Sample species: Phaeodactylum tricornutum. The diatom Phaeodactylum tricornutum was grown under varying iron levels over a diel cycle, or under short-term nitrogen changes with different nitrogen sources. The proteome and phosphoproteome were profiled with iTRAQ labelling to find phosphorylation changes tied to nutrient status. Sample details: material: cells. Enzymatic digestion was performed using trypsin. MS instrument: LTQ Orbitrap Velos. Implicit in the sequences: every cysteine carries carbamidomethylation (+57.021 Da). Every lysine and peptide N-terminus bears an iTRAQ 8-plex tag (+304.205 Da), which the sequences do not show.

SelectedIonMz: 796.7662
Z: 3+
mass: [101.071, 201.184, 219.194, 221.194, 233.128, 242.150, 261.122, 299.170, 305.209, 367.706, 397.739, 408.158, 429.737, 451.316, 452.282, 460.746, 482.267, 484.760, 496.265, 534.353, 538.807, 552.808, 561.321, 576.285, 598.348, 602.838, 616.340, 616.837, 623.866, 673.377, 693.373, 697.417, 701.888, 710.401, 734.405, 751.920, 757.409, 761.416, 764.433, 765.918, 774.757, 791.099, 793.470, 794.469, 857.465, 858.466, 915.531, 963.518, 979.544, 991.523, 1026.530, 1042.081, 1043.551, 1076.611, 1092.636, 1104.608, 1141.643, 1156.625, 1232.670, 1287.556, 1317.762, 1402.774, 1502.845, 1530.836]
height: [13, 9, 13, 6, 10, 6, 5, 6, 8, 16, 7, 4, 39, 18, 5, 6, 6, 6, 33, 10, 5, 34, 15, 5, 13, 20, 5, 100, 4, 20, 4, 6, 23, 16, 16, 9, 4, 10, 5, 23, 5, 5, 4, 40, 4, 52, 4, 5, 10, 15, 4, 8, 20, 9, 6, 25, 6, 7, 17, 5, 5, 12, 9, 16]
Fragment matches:
ion	m/z
y1+	451.316
y2+	598.348
y3+	761.416
y4+	858.466
y4++	429.737
y6+	1043.551
y7+	1156.625
b4+	734.405
b4++	367.706
b5++	460.746
b6+	991.523
b6++	496.265
b7+	1104.608
b7++	552.808
b8+	1232.670
b8++	616.837
b9++	673.377
b10+	1402.774
b10++	701.888
b11+	1530.836
b11++	765.918
y2-CH4SO+	534.353
y3-CH4SO+	697.417
y4-CH4SO+	794.469
y4-CH4SO++	397.739
y6-CH4SO+	979.544
y6-NH3+	1026.530
y7-CH4SO+	1092.636
b10-NH3++	693.373
b11-NH3++	757.409
a7+	1076.611
parent-NH3+++	791.099
int. PY-CO	233.128
int. LQ	242.150
int. PY	261.122
int. QLG	299.170
int. PYM[+15.9949]	408.158
Imm-Q	101.071
intact tag	305.209
Hits:
* RTGDWALQLGQPYM[+15.9949]K - 99%
Calculated monoisotopic mass: 2387.2881 Da
Matched intensity: 79%
Bonds covered: 11 of 14
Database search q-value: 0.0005
Taxon: Phaeodactylum tricornutum
Measured neutral mass: 2387.277 Da
Order not shown by the fragments: R1-D4